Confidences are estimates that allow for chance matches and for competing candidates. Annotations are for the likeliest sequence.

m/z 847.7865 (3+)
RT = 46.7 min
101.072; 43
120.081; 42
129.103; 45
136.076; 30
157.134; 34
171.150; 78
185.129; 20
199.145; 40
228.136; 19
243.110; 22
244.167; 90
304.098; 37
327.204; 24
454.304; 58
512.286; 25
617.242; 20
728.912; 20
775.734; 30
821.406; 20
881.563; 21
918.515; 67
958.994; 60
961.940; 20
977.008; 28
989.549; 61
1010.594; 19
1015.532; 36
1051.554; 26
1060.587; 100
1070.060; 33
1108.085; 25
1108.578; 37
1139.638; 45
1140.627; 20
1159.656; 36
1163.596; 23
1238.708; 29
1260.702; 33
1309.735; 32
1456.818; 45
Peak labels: 101.072 (imm. Q), 120.081 (imm. F), 129.103 (y1-H2O), 157.134 (AI-CO internal), 171.150 (a2), 185.129 (AI internal), 199.145 (b2), 228.136 (VQ internal), 243.110 (QN internal), 244.167 (y2), 327.204 (b3), 454.304 (y4), 512.286 (b5), 728.912 (y13++), 958.994 (y17++), 1010.594 (y9), 1015.532 (y18++), 1108.085 (y20++), 1108.578 (y20++ 13C), 1139.638 (y10), 1163.596 (y21-NH3++), 1238.708 (y11), 1309.735 (y12), 1456.818 (y13)
Candidates, best first:
1) VVQNAIDDMVFAVEEGKEIPLPK, 0.99
Mods: none; Formula: C114H185N27O36S; Bonds covered: 11 of 22; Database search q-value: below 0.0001; Organism: Methanococcus maripaludis
Probably mixed in: DMGMTVAAGMAIQVTAK [z=2] - 304.098 (b3), 918.515 (y9), 989.549 (y10), 1060.587 (y11), 1159.656 (y12), 1260.702 (y13)

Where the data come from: The study's record names Nitratidesulfovibrio vulgaris str. Hildenborough and Methanococcus maripaludis S2. Enzyme: trypsin. Fragmentation: HCD; instrument: Orbitrap Exploris 480.